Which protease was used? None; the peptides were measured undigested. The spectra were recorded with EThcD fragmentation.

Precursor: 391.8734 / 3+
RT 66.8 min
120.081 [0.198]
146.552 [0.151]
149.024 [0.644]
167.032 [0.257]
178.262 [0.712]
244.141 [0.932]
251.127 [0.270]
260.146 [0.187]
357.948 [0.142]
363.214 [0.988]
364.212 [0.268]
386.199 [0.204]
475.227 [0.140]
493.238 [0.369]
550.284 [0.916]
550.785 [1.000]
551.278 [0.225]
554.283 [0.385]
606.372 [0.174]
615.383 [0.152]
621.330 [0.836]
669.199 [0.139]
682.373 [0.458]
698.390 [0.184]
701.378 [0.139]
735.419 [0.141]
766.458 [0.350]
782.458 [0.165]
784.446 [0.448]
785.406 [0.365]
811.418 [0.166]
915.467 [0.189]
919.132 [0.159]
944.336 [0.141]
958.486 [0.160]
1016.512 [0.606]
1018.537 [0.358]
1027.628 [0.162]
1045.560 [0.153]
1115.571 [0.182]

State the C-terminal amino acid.
Residue: arginine (R).

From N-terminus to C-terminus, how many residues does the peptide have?
Residues: 9.

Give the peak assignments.
- 698.390: y5+
- 260.146: z2+ +TR
- 554.283: z4+ +FF
- 682.373: z5+ +K
- 811.418: z6+ +E
- 958.486: z7+ +F
- 493.238: c4+
- 621.330: c5+ +K
- 915.467: c7+ +FF
- 1016.512: c8+ +T
- 386.199: prec-NH3+++
- 120.081: imm F

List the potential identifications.
#1 QAFEKFFTR, probability 99%